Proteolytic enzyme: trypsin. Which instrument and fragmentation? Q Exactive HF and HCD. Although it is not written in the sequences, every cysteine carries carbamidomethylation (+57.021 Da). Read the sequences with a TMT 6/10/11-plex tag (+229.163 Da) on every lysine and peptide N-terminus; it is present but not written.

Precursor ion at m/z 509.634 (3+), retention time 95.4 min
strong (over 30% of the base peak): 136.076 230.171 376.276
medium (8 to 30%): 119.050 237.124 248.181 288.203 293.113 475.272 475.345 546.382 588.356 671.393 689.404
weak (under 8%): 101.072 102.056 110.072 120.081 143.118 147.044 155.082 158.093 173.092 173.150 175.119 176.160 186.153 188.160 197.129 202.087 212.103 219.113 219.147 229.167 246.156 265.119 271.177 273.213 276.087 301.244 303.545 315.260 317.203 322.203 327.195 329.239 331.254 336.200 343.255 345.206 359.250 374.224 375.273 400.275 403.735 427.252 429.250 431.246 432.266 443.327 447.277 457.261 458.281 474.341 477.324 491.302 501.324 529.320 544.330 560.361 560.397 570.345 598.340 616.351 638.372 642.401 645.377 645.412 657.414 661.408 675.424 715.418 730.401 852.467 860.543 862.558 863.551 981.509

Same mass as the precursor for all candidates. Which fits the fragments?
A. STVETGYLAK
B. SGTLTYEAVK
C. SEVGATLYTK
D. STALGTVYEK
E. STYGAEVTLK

Option B, SGTLTYEAVK.

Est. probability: 99%
Interpreted peaks: 102.056 [imm E] | 136.076 [imm Y] | 230.171 [intact tag] | 237.124 [internal TY-CO] | 265.119 [internal TY] | 293.113 [internal YE] | 317.203 [b1] | 359.250 [y1-NH3] | 374.224 [b2] | 376.276 [y1] | 447.277 [a3] | 457.261 [b3-H2O] | 475.272 [b3] | 475.345 [y2] | 546.382 [y3] | 560.361 [a4] | 570.345 [b4-H2O] | 588.356 [b4] | 657.414 [y4-H2O] | 661.408 [a5] | 671.393 [b5-H2O] | 675.424 [y4] | 689.404 [b5] | 852.467 [b6] | 981.509 [b7]